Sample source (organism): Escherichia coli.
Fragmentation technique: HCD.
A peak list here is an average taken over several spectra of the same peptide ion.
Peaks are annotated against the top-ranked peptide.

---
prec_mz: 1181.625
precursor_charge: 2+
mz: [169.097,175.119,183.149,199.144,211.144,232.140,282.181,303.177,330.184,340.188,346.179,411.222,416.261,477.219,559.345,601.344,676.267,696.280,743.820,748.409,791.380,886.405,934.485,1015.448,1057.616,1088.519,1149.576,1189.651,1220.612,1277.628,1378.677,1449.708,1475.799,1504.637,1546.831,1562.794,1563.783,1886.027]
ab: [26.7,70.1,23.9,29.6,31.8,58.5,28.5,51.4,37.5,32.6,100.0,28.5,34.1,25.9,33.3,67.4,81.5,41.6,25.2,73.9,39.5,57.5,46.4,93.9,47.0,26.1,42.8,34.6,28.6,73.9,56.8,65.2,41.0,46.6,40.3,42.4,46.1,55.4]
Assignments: b(3) at 346.179; b(14) at 1449.708; y(19) at 1886.027; y(11) at 1057.616; y(19)-H2O^2 at 934.485; b(15) iso1 at 1563.783; b(15) at 1562.794; y(15) at 1475.799; y(16) at 1546.831; y(5) at 559.345; internal-PLE at 340.188; b(2) at 199.144; internal-PLEA at 411.222; b(3)-CH4SO at 282.181; b(4) at 477.219
Match: VVM(ox)MPLEASSLMGSIAGIAELVK - low, 55%; alternatively VVMM(ox)PLEASSLMGSIAGIAELVK - very low, 35%
From protein: Protein QmcA (qmcA, P0AA53) | Position in protein: 274-296